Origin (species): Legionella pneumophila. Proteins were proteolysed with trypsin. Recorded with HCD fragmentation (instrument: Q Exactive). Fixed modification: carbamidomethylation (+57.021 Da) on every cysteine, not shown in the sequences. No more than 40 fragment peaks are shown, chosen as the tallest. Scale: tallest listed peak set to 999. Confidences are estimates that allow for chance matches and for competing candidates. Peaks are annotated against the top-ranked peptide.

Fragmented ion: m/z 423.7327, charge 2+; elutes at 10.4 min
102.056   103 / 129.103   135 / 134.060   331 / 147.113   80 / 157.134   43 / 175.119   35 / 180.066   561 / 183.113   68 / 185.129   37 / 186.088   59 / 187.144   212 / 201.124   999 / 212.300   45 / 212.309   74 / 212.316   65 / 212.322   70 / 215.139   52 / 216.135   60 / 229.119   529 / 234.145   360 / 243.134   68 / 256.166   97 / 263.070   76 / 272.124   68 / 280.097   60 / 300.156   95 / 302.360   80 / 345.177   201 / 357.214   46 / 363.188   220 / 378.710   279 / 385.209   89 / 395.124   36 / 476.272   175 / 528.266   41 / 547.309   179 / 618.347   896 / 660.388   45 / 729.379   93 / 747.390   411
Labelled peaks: 147.113 (y1 +K) | 234.145 (y2 +S) | 363.188 (y3 +E) | 476.272 (y4 +I) | 547.309 (y5 +A) | 618.347 (y6 +A) | 747.390 (y7 +E) | 229.119 (b2 +VE) | 300.156 (b3 +A) | 129.103 (y1-H2O) | 216.135 (y2-H2O) | 345.177 (y3-H2O) | 729.379 (y7-H2O) | 201.124 (a2) | 157.134 (int. AI-CO) | 185.129 (int. AI) | 215.139 (int. IE-CO) | 243.134 (int. IE) | 256.166 (int. AAI) | 272.124 (int. EAA) | 385.209 (int. EAAI) | 102.056 (Imm-E)
Potential peptides:
#1 VEAAIESK 99%
Monoisotopic mass: 845.4494 Da
Intensity explained: 70%
Bonds covered: 7 of 7
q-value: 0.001
Protein: Small ribosomal subunit protein uS19 (rpsS, Q5X855)
Neutral mass: 845.451 Da
Stretches of unproven order: none